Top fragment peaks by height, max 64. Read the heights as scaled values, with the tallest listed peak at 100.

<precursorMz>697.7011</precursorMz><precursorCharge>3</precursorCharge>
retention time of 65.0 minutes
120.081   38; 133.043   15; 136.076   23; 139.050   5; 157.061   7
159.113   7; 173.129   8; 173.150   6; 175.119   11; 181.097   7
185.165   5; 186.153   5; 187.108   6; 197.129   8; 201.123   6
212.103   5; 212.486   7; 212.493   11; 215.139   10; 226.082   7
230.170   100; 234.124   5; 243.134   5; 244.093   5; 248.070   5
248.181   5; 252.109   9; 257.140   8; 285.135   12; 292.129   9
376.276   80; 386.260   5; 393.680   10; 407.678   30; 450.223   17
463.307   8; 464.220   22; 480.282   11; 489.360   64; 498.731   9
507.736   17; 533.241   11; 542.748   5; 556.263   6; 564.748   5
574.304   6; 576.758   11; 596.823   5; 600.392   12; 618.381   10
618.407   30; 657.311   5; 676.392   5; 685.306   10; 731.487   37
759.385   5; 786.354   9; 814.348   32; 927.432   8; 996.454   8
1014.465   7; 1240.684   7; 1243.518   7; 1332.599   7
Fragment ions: imm(F) (120.081) | imm(C(cam)) (133.043) | int(SV-CO) (159.113) | int(LS-CO) (173.129) | int(SV) (187.108) | int(LS) (201.123) | int(EL-CO) (215.139) | cleaved tag (230.170) | int(EL) (243.134) | int(SC(cam)) (248.070) | a2 (257.140) | b2 (285.135) | y1 (376.276) | b6++ (407.678) | b7++ (464.220) | y2 (489.360) | b8-H2O++ (498.731) | b8++ (507.736) | b4 (556.263) | y3-H2O (600.392) | y3 (618.407) | a5 (657.311) | b5 (685.306) | y4 (731.487) | a6 (786.354) | b6 (814.348) | b7 (927.432) | b8-H2O (996.454) | b8 (1014.465) | b10-H2O (1243.518)
Peptide: HFRDEELSC(cam)SVLELK(tmt) (fairly high, 90%)
Formula: C88[13C]4H148N23[15N]O29S | Calculated mass: 2090.0669 Da | Cleavages seen: 10 of 14 | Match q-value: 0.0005 | Residues the ladder does not order: H1-F2, R3-D4, C9-V11

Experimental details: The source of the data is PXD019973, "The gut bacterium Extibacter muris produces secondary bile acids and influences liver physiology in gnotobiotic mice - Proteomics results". Sample species: Mus musculus. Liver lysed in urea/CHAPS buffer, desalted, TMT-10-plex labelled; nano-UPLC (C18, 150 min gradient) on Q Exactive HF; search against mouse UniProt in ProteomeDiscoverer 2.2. Enzyme: trypsin. The mass spectrometer used for acquisition was Q Exactive HF.